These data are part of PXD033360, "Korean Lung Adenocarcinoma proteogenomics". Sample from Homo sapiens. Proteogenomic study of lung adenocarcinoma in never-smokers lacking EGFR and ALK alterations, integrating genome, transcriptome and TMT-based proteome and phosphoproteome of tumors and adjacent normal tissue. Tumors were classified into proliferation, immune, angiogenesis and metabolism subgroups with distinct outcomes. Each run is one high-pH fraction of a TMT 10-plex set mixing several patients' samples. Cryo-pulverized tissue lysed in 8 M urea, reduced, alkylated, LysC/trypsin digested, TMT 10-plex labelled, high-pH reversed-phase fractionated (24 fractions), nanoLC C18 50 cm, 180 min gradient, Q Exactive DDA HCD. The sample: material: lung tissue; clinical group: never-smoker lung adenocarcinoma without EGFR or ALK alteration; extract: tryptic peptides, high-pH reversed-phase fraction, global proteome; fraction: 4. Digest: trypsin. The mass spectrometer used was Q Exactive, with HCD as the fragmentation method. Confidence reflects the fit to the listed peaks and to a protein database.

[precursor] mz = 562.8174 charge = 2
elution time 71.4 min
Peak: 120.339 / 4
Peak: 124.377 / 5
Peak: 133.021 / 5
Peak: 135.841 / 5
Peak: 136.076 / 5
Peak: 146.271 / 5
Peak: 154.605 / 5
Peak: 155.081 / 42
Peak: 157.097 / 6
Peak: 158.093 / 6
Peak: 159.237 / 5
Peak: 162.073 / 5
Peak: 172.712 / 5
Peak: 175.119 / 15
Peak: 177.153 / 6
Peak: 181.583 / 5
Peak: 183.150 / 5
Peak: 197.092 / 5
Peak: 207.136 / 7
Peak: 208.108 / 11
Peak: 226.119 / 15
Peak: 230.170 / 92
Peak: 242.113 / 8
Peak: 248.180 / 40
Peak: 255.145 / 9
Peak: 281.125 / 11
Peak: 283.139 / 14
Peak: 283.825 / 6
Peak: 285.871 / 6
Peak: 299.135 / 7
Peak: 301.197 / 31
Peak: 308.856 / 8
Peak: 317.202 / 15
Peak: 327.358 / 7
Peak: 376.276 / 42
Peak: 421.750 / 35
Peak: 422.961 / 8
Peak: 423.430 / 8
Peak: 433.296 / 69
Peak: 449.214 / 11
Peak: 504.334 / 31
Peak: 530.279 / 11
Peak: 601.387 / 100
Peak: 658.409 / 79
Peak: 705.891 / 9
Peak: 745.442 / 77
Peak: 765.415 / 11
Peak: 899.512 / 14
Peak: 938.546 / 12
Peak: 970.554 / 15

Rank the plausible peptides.
* GPAGPSGPAGK(tmt) (99%)

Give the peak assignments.
y(1) 376.276, y(2) 433.296, y(3) 504.334, y(4) 601.387, y(5) 658.409, y(6) 745.442, y(7) 2+ 421.750, y(8) 899.512, y(9) 970.554, b(2) 155.081, b(3) 226.119, b(4) 283.139, b(3)-H2O 208.108, b(6)-H2O 449.214, a(4) 255.145, internal-GPS 242.113, internal-GPSG 299.135, intact tag 230.170

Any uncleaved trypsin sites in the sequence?
No missed sites.